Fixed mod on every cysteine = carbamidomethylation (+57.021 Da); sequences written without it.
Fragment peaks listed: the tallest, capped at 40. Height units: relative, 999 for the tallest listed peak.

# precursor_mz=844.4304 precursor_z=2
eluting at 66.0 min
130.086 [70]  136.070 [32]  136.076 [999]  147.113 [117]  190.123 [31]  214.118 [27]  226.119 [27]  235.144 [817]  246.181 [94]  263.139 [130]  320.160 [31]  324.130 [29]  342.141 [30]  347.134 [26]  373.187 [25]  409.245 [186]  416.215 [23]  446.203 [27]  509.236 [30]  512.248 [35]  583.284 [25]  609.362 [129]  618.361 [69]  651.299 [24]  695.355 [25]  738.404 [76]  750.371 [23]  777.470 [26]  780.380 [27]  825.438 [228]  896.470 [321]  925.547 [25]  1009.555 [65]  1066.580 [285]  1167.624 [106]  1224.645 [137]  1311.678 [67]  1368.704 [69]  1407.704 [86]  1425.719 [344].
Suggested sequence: YVGGSGTGLASESLYVK - secure, 99%
Mods: none; Chemical formula: C75H118N18O26; Residues the ladder does not order: Y1-V2, S13-L14
Assigned peaks:
y(1): 147.113
y(2): 246.181
y(3): 409.245
y(5): 609.362
y(6): 738.404
y(7): 825.438
y(8): 896.470
y(9): 1009.555
y(10): 1066.580
y(11): 1167.624
y(12): 1224.645
y(13): 1311.678
y(14): 1368.704
y(15): 1425.719
b(2): 263.139
b(3): 320.160
y(1)-NH3: 130.086
y(15)-H2O: 1407.704
b(5)-H2O: 446.203
a(2): 235.144
int(VGG): 214.118
Imm-Y: 136.076

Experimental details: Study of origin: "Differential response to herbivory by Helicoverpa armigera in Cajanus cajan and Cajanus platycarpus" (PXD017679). Biological source: Cajanus cajan. Leaf proteomes of pod borer susceptible Cajanus cajan and resistant wild relative Cajanus platycarpus are compared after Helicoverpa armigera herbivory. The design likely includes control and herbivore-fed leaves at time points such as 96 h. The sample: material: leaf. Digestion of the proteins employed trypsin. Note that the instrument was Q Exactive HF.